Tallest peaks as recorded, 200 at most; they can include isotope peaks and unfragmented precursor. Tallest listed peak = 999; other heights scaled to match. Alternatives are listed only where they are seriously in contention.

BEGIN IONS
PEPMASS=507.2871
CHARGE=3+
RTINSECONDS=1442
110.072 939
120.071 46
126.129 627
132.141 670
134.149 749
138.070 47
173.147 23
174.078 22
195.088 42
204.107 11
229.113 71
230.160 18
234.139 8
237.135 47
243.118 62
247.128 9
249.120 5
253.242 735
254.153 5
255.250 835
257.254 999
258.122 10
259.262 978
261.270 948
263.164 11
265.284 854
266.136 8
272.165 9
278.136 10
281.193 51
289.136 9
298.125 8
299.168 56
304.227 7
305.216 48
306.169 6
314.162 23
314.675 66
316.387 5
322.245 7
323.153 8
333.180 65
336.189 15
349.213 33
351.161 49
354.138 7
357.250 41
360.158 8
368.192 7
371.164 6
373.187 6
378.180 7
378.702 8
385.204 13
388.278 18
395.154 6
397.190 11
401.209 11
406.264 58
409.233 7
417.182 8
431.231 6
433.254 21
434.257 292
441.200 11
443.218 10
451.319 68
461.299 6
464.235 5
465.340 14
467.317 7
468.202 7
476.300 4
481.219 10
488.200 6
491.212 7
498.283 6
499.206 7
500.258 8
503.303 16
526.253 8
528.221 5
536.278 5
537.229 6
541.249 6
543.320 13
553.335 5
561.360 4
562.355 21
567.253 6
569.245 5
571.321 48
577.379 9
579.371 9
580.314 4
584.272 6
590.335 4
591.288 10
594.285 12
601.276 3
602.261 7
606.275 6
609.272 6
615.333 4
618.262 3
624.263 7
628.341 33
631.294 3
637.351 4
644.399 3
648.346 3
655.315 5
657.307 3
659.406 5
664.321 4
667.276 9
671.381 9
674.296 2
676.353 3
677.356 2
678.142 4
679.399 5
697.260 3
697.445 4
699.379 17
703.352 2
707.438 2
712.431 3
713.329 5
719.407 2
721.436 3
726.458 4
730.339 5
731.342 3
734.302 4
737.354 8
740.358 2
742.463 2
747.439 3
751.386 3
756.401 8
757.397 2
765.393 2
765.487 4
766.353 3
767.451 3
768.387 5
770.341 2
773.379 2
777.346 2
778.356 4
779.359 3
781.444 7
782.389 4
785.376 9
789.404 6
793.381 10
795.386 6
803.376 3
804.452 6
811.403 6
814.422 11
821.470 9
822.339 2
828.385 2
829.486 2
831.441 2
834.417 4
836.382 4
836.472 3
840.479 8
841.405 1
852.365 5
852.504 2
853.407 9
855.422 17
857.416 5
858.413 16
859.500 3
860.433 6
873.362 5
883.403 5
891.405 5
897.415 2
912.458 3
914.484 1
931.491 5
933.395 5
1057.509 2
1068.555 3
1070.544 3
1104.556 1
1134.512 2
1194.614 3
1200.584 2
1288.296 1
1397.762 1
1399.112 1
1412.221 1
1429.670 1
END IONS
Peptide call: [TMTpro]-EHGAGGQQK[TMTpro] (0.99)
Modified residues: a TMTpro tag on the N-terminus and a TMTpro tag on K9
Formula: C52[13C]14H108N16[15N]4O20
Theoretical neutral mass: 1518.8400 Da
Bond coverage: 7 of 8
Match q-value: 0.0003
Order not fixed by the main ion series: none
Fragment ions: y_1 +K[TMTpro] = 451.319, y_3 +QQ = 707.438, b_1 +[TMTpro]-E = 434.257, b_2 +H = 571.321, b_3 +G = 628.341, b_3++ = 314.675, b_4 +A = 699.379, b_5 +G = 756.401, b_5++ = 378.702, y_2-NH3 = 562.355, y_4-NH3 = 747.439, y_5-NH3 = 804.452, a_1 = 406.264, a_2 = 543.320, a_4 = 671.381, Imm-H = 110.072, tag ion = 305.216, reporter = 126.129, reporter = 132.141, reporter = 134.149

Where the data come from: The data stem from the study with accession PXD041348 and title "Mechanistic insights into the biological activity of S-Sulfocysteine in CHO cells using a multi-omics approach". Sample: Cricetulus griseus. Experimental condition: run type: fraction series; strain: CHO-K1 GS; material: cells; extract: tryptic peptides, high pH reversed-phase fraction; fraction: fraction 2. Enzyme: trypsin. Spectra were acquired on timsTOF Pro.